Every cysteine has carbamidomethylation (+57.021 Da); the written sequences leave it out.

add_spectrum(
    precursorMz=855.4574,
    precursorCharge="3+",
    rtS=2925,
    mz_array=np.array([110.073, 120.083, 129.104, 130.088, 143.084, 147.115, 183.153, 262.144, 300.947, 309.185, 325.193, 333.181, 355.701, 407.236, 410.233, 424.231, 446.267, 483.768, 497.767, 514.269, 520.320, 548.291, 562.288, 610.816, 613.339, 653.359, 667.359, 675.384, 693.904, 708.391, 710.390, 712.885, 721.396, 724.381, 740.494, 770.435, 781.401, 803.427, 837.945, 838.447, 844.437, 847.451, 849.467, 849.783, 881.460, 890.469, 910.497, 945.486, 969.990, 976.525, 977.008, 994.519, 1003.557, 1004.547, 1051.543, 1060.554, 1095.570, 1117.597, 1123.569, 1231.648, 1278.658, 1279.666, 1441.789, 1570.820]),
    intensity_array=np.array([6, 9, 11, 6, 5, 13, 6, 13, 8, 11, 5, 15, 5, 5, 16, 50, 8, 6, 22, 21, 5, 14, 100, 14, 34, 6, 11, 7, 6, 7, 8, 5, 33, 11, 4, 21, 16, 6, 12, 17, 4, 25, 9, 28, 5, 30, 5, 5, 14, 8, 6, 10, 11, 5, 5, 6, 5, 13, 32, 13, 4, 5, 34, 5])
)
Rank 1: IREDVPHFEPLNNLSQTQLADK
Probability: 0.99
Elemental formula: C112H178N32O37
Calculated mass: 2563.3031 Da
Precursor error: +18.4 ppm
Explained intensity: 77%
Backbone bonds with an ion: 17 of 21
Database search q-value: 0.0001
Measured neutral mass: 2563.350 Da
Explained peaks:
- 110.073: immonium H
- 120.083: immonium F
- 129.104: y1-H2O
- 130.088: y1-NH3
- 147.115: y1
- 262.144: y2
- 325.193: internal PLN
- 333.181: y3
- 355.701: b6++
- 424.231: b7++
- 446.267: y4
- 497.767: b8++
- 514.269: b4
- 562.288: b9++
- 610.816: b10++
- 613.339: b5
- 667.359: b11++
- 710.390: b6
- 712.885: y13-NH3++
- 721.396: y13++
- 724.381: b12++
- 781.401: b13++
- 837.945: b14++
- 838.447: b14++ 13C
- 847.451: b7
- 849.783: precursor-NH3+++
- 881.460: b15++
- 890.469: y8
- 945.486: b16++
- 994.519: b8
- 1003.557: y9
- 1051.543: b18-NH3++
- 1095.570: a9
- 1117.597: y10
- 1123.569: b9
- 1231.648: y11
- 1441.789: y13
- 1570.820: y14

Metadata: The protein sample was treated with trypsin for digestion. Mass spectrometer Q Exactive HF-X, fragmentation HCD.